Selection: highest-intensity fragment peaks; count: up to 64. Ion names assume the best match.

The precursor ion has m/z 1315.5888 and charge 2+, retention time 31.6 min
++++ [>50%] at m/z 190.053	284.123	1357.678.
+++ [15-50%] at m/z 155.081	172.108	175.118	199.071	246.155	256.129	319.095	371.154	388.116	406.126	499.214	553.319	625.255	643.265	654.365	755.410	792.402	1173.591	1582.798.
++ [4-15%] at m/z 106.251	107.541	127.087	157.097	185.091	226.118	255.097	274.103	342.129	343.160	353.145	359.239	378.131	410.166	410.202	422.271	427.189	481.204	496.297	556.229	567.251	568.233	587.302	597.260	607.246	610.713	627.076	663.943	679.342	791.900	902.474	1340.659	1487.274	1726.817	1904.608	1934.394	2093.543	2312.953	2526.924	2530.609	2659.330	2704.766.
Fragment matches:
mz,ion
127.087,PG-CO internal
155.081,PG internal
157.097,SP-CO internal
175.118,y1
185.091,SP internal
190.053,b1
226.118,PGA internal
246.155,y2
255.097,b2-CH4SO
256.129,APS internal
274.103,GES internal
284.123,PGE internal
319.095,b2
342.129,b3-CH4SO
359.239,y3
371.154,ESPG internal
378.131,a3
388.116,b3-H2O
406.126,b3
410.202,PGAPS internal
496.297,y4
499.214,PGESGA internal
553.319,y5
654.365,y6
679.342,y13^2
755.410,y7
791.900,y16^2
902.474,y8
1173.591,y11
1340.659,y13-NH3
1357.678,y13
1582.798,y16
Peptide: [+42.0106]-M[+15.9949]ESPGESGAGSPGAPSPSSFTTGHLAR, probability 99%
Formula: C109H168N32O42S; Calculated monoisotopic mass: 2629.1715 Da; Precursor mass error: -3.2 ppm; Matched intensity: 74%; Bond coverage: 14 of 26; Taxon: Homo sapiens; Precursor neutral mass: 2629.163 Da

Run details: The sample under study is from Homo sapiens. The sample: strain: U1810; material: lung cancer cell line cells; time: 32 h after transfection; method: TMT-10plex, HiRIEF, Q Exactive. Protein digestion was performed with trypsin. Fragmentation by HCD.